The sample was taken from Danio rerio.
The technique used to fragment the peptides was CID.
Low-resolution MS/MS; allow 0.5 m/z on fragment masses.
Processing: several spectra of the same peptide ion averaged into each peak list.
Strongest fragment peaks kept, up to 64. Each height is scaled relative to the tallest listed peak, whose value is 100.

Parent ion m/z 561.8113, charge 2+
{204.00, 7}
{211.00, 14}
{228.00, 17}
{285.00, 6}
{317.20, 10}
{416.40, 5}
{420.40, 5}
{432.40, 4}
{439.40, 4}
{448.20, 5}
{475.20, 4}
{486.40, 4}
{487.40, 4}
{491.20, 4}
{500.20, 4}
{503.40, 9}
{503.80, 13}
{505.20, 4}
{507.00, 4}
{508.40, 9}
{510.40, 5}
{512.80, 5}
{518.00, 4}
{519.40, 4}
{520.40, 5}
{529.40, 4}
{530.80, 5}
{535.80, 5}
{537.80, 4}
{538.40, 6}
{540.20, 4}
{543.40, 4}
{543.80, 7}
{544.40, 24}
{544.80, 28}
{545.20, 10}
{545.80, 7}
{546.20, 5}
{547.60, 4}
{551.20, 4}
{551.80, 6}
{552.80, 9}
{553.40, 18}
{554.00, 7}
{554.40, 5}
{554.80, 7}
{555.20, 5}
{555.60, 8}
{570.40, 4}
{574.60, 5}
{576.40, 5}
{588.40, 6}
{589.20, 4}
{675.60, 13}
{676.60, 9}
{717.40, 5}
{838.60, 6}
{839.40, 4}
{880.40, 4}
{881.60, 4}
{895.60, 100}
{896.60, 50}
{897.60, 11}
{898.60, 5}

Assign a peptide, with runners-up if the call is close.
1) VQGYSTAVIGK (prob. 99%)

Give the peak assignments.
- y2+, 204.00
- y3+, 317.20
- y4+, 416.40
- y5+, 487.40
- y6+, 588.40
- y7+, 675.60
- y8+, 838.60
- y9+, 895.60
- b2+, 228.00
- b4+, 448.20
- y6-H2O+, 570.40
- y10-H2O++, 503.40
- b2-NH3+, 211.00
- p-H2O++, 552.80
- y8+ iso1, 839.40
- y9+ iso1, 896.60

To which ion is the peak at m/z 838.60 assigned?
m/z 838.60 is due to y8+, that is, the last 8 residues (YSTAVIGK), charge 1+.

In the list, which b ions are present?
b2 and b4.

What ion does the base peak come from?
At m/z 895.60: y9+, corresponding to the last 9 residues (GYSTAVIGK), charge 1+.

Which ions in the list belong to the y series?
y2, y3, y4, y5, y6, y7, y8 and y9.